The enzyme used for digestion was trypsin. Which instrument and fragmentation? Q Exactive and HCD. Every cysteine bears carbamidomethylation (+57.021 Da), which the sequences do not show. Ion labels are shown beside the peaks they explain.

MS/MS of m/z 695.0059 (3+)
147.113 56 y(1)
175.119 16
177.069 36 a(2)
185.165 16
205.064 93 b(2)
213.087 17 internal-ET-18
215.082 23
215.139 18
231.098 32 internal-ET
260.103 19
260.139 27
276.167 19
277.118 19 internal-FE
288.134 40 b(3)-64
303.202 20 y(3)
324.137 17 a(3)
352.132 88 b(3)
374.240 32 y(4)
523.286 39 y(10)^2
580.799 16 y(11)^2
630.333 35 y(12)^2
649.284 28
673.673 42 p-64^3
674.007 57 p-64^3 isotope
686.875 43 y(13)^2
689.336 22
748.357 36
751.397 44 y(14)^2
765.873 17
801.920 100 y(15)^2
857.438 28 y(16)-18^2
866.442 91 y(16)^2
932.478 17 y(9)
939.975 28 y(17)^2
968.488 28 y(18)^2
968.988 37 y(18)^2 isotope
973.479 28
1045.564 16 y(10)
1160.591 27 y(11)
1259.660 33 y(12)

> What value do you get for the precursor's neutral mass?
Taking the proton mass 1.00728 off the m/z and then multiplying by 3 gives 2081.996 Da.

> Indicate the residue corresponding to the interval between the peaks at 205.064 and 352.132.
A gap of 147.068 fits phenylalanine (F), residue mass 147.068.

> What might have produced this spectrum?
M[+15.9949]GFETEIVDISRGEEAGVK
Assignment confidence: firm, 99%

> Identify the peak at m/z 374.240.
The ion observed at m/z 374.240 is y(4). It represents the last 4 residues (AGVK), charge 1+.

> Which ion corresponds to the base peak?
The m/z 801.920 peak is y(15)^2, meaning the last 15 residues (TEIVDISRGEEAGVK), charge 2+.

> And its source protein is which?
Peptide chain release factor 2 (prfB, B5Y946, Coprothermobacter proteolyticus), residues 158 to 176.